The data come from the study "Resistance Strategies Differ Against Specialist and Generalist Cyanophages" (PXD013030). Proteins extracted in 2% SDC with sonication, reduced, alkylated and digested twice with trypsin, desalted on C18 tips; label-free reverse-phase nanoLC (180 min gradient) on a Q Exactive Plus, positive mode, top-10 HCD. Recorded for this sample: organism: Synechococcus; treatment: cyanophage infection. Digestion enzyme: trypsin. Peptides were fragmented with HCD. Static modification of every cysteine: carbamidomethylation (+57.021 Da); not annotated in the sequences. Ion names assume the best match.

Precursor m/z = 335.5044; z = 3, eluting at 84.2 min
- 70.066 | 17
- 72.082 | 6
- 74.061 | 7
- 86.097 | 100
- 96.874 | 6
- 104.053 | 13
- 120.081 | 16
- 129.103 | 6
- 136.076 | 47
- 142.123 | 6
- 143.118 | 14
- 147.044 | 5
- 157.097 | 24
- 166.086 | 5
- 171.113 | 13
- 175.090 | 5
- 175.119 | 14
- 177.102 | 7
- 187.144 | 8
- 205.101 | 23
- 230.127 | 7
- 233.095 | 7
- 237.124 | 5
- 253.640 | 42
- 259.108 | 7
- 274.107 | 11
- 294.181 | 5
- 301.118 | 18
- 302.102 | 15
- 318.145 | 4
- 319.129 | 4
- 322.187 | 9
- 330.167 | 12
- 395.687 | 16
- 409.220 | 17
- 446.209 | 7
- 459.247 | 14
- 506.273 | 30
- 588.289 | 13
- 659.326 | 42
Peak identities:
mz,ion
86.097,imm L/I
659.326,y5
205.101,int TM-CO
120.081,imm F
395.687,y6++
175.119,y1
459.247,y3
588.289,y4
104.053,imm M
330.167,y5++
322.187,y2
187.144,a2
233.095,int TM
446.209,y7++
74.061,imm T
230.127,y3++
Call: LTMAEHFR
Probability: 99%
PTMs: none | Chemical formula: C44H69N13O12S | Calculated monoisotopic mass: 1003.4909 Da | Mass error: +0.4 ppm | Bonds covered: 7 of 7 | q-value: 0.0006 | Cleavage: one end was not made by the enzyme | Residues whose order the peaks leave open: none